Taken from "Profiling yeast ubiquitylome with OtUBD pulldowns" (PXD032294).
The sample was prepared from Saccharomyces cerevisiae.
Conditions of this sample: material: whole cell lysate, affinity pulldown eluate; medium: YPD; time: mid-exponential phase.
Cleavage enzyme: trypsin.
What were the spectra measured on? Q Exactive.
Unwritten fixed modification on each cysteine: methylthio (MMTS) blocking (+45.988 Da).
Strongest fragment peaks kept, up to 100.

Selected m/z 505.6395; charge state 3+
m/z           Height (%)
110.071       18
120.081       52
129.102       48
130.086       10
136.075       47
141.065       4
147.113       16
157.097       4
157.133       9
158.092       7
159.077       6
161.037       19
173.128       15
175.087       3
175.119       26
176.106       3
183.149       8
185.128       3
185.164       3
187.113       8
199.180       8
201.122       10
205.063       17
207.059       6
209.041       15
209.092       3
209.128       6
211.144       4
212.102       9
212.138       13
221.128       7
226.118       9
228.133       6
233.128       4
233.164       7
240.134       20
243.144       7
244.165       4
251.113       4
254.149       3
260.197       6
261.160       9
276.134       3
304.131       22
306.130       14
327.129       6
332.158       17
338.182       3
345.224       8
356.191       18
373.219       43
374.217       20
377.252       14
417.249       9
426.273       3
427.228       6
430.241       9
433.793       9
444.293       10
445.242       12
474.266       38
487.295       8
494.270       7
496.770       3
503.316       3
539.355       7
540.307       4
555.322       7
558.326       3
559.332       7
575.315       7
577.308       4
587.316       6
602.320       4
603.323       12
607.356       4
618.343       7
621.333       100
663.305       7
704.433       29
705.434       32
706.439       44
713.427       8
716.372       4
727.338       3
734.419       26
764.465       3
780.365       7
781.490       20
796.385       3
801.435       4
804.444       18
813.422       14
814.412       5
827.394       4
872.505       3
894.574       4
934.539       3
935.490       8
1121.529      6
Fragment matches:
175.119: y1
373.219: y3
187.113: y3 2+
474.266: y4
621.333: y5
734.419: y6
934.539: y8
243.144: b2
781.490: b7
894.574: b8
158.092: y1-NH3
356.191: y3-NH3
603.323: y5-H2O
226.118: b2-NH3
764.465: b7-NH3
426.273: int(KPIS)
120.081: imm F
Possible peptides:
  NKKPISLIFTPTR, 98%
Modifications: none
Theoretical neutral mass: 1513.8980 Da
Matched intensity: 32%
Bonds covered: 7 of 12
From protein: ATP-dependent RNA helicase MAK5 (MAK5, P38112)
Position in protein: 241-253
Organism: Saccharomyces cerevisiae
Precursor neutral mass: 1513.897 Da
Order not shown by the fragments: N1-K2, K3-I5, S6-L7, P11-T12